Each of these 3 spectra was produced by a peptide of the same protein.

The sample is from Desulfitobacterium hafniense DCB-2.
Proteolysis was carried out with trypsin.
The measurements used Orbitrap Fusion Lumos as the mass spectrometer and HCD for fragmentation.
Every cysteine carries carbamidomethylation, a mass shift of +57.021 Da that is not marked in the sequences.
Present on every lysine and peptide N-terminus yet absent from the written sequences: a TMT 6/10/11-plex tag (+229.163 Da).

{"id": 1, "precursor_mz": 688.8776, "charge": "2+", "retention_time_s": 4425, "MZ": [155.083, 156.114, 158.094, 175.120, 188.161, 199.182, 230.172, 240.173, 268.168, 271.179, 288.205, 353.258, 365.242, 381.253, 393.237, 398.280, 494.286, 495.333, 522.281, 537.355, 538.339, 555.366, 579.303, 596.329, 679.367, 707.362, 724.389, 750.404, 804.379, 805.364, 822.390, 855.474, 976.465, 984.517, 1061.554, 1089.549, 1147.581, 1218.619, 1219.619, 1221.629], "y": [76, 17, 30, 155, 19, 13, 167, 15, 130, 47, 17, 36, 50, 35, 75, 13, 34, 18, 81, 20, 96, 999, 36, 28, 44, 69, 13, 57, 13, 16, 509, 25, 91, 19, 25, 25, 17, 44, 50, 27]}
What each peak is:
155.083 int. PG
158.094 y1-NH3
175.120 y1
230.172 intact tag
268.168 int. PGL
271.179 y2-NH3
288.205 y2
365.242 a1
381.253 int. PGLL
393.237 b1
494.286 a2
522.281 b2
538.339 y5-NH3
555.366 y5
579.303 b3
679.367 a4
707.362 b4
804.379 b5-H2O
805.364 b5-NH3
822.390 b5
855.474 y8
976.465 b7
984.517 y9
1061.554 a8
1089.549 b8
Leading candidate: YQ[Deamidated]GQDPGLLR
Chance of being right: 0.99
Could also be: none close

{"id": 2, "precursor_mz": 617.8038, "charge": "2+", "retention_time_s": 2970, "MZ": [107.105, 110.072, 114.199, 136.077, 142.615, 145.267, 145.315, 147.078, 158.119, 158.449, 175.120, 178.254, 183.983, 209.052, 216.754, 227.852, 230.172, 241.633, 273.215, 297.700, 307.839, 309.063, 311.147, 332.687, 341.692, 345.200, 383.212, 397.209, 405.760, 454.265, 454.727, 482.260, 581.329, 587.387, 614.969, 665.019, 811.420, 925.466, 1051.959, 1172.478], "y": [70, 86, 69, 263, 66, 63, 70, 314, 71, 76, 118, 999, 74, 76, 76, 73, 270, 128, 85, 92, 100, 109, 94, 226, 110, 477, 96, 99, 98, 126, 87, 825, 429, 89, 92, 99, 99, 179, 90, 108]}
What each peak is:
110.072 imm. H
136.077 imm. Y
147.078 y1
230.172 intact tag
332.687 b4-H2O++
341.692 b4++
345.200 b1
397.209 b5-H2O++
454.265 a2
454.727 b6-NH3++
482.260 b2
581.329 b3
811.420 b5
925.466 b6
Leading candidate: DHVTENYQ
Chance of being right: 0.99
Could also be: none close

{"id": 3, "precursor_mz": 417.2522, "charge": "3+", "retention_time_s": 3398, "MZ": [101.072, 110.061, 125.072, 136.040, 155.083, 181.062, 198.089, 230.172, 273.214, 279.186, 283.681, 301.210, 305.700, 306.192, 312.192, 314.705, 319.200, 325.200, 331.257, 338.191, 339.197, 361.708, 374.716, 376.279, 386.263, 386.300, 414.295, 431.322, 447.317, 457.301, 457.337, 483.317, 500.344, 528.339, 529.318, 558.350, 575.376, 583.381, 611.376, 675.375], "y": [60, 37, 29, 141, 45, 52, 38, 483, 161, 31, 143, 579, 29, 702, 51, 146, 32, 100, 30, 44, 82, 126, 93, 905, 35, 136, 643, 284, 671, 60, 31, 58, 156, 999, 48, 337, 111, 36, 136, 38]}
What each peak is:
101.072 imm. Q
230.172 intact tag
273.214 a1
301.210 b1
361.708 y4++
376.279 y1
386.300 a2
414.295 b2
447.317 y2
500.344 a3
528.339 b3
558.350 y3-NH3
575.376 y3
611.376 b4-CH4SO
675.375 b4
Leading candidate: ALNM[Oxidation]QAK
Chance of being right: 0.99
Could also be: none close

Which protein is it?
Hydrogen:quinone oxidoreductase (Dhaf_2742, B8FWF6).

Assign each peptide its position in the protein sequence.
YQGQDPGLLR (124-133), ALNMQAK (177-183), DHVTENYQ (441-448).

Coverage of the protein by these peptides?
That is 25 of 518 residues, so 5%.